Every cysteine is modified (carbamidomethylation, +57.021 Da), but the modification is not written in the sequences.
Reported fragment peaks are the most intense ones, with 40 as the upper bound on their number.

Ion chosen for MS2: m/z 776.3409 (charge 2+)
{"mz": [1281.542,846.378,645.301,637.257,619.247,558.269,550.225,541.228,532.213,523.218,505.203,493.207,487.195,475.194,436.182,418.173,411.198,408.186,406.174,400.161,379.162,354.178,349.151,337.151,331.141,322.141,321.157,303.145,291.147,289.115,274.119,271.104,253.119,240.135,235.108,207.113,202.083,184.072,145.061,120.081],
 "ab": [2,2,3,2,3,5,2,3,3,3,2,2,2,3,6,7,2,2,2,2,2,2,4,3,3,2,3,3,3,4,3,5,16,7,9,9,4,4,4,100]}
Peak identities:
immonium F 120.08
y2 253.12
y2-H2O 235.11
b3-H2O 240.14
y5-H2O 436.18
b7-H2O 558.27
internal SGG 202.08
b2 145.06
internal GGFS 349.15
internal SSGG 289.12
internal SGG-H2O 184.07
b8-H2O 645.30
y6 541.23
y6-H2O 523.22
b5-H2O 354.18
y3-H2O 322.14
b16-H2O 1281.54
b11-H2O 846.38
y4-H2O 379.16
b6-H2O 411.20
What it could be:
* GSLGGGFSSGGFSGGSFS - low, 60%

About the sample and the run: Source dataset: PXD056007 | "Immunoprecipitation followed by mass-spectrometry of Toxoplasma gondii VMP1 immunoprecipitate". Taxonomy: Toxoplasma gondii RH. Experimental condition: strain: RH TIR1; material: tachyzoites grown in human foreskin fibroblasts; genotype: parental (RHTIR1); treatment: no auxin (IAA); time: 48 h post-infection; extract: anti-HA immunoprecipitate. Proteolysis was carried out with trypsin. Instrument = Q Exactive HF; fragmentation = HCD.